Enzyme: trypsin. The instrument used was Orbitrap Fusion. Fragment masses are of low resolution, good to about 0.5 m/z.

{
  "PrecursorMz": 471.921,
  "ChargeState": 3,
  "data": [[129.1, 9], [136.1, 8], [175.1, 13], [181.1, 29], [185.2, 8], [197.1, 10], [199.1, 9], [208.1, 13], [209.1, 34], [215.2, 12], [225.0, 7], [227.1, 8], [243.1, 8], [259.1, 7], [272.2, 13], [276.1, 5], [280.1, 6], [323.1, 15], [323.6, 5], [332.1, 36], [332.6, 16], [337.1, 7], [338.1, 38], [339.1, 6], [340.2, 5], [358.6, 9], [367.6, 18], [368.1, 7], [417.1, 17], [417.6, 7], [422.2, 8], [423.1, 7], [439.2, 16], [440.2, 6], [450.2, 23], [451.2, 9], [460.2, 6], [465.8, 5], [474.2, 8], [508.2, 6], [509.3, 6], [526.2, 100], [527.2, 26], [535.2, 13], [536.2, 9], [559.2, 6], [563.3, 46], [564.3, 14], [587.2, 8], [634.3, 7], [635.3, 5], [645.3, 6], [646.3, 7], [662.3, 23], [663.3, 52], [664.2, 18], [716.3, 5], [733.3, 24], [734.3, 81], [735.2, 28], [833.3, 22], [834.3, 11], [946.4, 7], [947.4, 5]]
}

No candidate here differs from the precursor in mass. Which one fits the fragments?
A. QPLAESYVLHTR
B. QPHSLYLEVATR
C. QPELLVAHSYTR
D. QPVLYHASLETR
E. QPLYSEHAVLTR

Pick C, QPELLVAHSYTR. The counts of b and y ions that match are 4 for A, 5 for B, 12 for C, 3 for D and 5 for E.

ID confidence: 99%
Matched peaks: 136.1: immonium Y, 175.1: y1, 208.1: b2-H2O, 209.1: b2-NH3, 259.1: y2-NH3, 276.1: y2, 332.1: y5++ or b6-H2O++, 337.1: b3-H2O, 338.1: b3-NH3, 358.6: y6-H2O++, 417.1: y7++, 422.2: y3-NH3, 439.2: y3, 450.2: b4-H2O, 508.2: y4-H2O, 526.2: y4, 527.2: y4 isotope, 563.3: b5-H2O, 634.3: y11-H2O++, 645.3: y5-H2O, 646.3: y5-NH3, 663.3: y5, 664.2: y5 isotope, 716.3: y6-H2O, 734.3: y6, 735.2: y6 isotope, 833.3: y7, 834.3: y7 isotope, 946.4: y8, 947.4: y8 isotope